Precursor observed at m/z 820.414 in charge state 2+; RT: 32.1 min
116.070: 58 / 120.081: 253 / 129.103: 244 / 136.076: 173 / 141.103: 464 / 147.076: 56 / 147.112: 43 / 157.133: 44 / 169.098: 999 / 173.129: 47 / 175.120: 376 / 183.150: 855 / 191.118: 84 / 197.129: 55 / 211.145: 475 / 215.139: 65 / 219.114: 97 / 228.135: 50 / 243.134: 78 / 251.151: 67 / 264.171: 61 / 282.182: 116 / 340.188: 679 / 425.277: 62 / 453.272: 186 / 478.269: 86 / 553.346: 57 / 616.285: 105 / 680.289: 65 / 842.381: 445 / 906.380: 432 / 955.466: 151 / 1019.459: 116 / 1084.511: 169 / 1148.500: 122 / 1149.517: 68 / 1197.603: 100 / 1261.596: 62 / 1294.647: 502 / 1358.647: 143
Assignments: {"175.120": "y1 +R", "680.289": "y5", "906.380": "y7 +PE", "1019.459": "y8 +L", "1148.500": "y9 +E", "1261.596": "y10 +I", "1358.647": "y11 +P", "169.098": "b2 +AP", "282.182": "b3 +I", "616.285": "y5-CH4SO", "842.381": "y7-CH4SO", "955.466": "y8-CH4SO", "1084.511": "y9-CH4SO", "1294.647": "y11-CH4SO", "264.171": "b3-H2O", "141.103": "a2", "340.188": "PIE internal", "453.272": "IPIE internal"}
Proposed peptides:
* APIPIELPEGM(+15.99)WDR | 98%
Modified residues: oxidation on M11
Share of listed intensity explained: 62%
Backbone bonds with an ion: 8 of 13
Measured neutral mass: 1638.813 Da
Order not fixed by the main ion series: A1-P2, P8-E9, G10-D13

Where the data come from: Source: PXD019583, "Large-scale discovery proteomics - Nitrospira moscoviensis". The sample originates from Nitrospira moscoviensis. Conditions of this sample: strain: M-1; genome: NZ_CP011801.1; material: cells; medium: NOB mineral salts medium with nitrite; setting: membrane bioreactor, steady state; extract: membrane protein fraction (DDM solubilised). The digestion used trypsin. These spectra were measured on Q Exactive.